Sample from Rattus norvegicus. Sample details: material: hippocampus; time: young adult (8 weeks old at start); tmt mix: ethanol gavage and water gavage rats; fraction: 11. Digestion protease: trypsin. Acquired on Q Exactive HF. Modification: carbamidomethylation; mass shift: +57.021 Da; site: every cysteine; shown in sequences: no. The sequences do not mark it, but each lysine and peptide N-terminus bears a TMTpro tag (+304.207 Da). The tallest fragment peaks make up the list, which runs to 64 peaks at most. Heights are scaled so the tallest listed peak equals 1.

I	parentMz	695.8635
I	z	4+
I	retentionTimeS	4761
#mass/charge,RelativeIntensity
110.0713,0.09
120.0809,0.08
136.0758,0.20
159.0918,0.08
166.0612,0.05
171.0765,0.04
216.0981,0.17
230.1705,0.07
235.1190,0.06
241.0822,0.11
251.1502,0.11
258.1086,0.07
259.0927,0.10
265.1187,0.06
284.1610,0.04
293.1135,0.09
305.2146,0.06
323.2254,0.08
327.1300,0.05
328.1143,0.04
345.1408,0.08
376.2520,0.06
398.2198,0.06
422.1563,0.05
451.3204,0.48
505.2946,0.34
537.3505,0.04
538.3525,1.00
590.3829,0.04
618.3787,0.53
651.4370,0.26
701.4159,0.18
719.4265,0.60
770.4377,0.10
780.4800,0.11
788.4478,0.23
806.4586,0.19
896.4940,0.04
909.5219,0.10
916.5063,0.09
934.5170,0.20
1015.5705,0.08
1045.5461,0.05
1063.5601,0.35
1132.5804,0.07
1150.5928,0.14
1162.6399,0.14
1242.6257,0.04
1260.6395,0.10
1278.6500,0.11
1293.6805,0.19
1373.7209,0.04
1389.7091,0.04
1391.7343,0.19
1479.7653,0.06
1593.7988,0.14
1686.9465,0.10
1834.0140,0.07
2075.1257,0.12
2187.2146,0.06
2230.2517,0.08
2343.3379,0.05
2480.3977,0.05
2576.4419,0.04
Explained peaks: y1 +K = 451.32, y2 +S = 538.35, y3 +L = 651.44, y4 +E = 780.48, y5 +E = 909.52, y9 = 1389.71, b1 +A = 376.25, b2 +E = 505.29, b3 +I = 618.38, b4 +T = 719.43, b5 +S = 806.46, b6 +Q = 934.52, b7 +E = 1063.56, b8 +S = 1150.59, b9 +Q = 1278.65, b10 +I = 1391.73, b4-H2O = 701.42, b5-H2O = 788.45, b6-H2O = 916.51, b7-H2O = 1045.55, b8-H2O = 1132.58, b9-H2O = 1260.64, b10-H2O = 1373.72, a3 = 590.38, internal SQ = 216.10, internal EE-H2O = 241.08, internal QE = 258.11, internal EE = 259.09, internal TY = 265.12, internal YE = 293.11, internal SQE-H2O = 327.13, internal SQE = 345.14, internal YEE = 422.16, imm Y = 136.08, tag ion = 305.21
Peptide: AEITSQESQISTYEEELSK, near certain
Modifications: only the fixed ones
Chemical formula: C107[13C]14H196N24[15N]4O45
Monoisotopic mass: 2779.4260 Da
Matched intensity: 75%
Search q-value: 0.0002
Species: Rattus norvegicus
Observed mass: 2779.425 Da
Order taken from the database: S11-E14